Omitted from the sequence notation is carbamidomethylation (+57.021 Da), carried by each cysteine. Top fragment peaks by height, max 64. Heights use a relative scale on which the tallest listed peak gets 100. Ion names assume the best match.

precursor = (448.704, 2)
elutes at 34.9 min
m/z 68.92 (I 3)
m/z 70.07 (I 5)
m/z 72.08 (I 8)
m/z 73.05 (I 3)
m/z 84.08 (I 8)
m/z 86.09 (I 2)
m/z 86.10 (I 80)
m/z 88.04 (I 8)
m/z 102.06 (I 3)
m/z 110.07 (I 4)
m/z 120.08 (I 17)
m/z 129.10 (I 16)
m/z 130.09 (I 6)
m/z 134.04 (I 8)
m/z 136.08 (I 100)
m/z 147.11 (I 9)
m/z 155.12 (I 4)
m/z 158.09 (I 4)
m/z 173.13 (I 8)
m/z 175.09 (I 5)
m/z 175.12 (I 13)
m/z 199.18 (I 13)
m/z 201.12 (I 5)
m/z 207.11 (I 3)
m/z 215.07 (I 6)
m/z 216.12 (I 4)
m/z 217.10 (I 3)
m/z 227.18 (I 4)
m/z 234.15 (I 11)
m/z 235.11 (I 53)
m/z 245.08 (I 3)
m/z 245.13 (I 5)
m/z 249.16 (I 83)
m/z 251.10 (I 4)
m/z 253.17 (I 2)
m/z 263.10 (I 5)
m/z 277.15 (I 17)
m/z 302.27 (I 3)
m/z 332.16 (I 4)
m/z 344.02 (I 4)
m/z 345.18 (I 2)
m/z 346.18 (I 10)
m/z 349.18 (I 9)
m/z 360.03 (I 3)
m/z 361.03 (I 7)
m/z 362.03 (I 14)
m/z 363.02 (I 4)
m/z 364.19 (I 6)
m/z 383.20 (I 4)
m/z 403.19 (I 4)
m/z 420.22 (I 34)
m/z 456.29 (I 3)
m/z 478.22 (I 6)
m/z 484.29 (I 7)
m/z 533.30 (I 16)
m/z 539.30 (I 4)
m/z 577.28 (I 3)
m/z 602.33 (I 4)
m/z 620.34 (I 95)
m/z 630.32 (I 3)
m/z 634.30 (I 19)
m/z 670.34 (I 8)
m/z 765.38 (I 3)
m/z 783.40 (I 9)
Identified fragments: a2 235.11; y6 634.30; imm. F 120.08; y1-H2O 129.10; y2 234.15; y1 147.11; imm. K-NH3 84.08; imm. V 72.08; a1 88.04; y1-NH3 130.09; y4 478.22; b2 263.10; y5 577.28; imm. E 102.06; y3-H2O 345.18
Potential peptides:
  DFGVDESK | confident
PTMs: none
Molecular formula: C38H57N9O16
Intensity explained: 21%
Cleavages seen: 5 of 7
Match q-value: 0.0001
Protein match: Pyruvate dehydrogenase (PDH, D8LEK3)
Location: 89-96
Precursor neutral mass: 895.393 Da
Order not shown by the fragments: D1-F2, D5-E6
Further peaks fit a co-eluting peptide: LYSIASSR, 2+, precursor 448.75. Ions: y1 175.12; b2 277.15; y3 349.18; b3 364.19; y4 420.22; y5 533.30; y6 620.34; y7 783.40

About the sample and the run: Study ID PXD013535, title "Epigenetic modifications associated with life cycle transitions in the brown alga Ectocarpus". Species sampled: Ectocarpus siliculosus. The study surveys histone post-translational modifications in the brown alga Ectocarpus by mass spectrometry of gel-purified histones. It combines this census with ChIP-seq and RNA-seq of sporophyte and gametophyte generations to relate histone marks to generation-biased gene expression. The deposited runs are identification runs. The digesting enzyme was trypsin. Fragmentation was carried out by HCD, with Q Exactive HF-X as the instrument.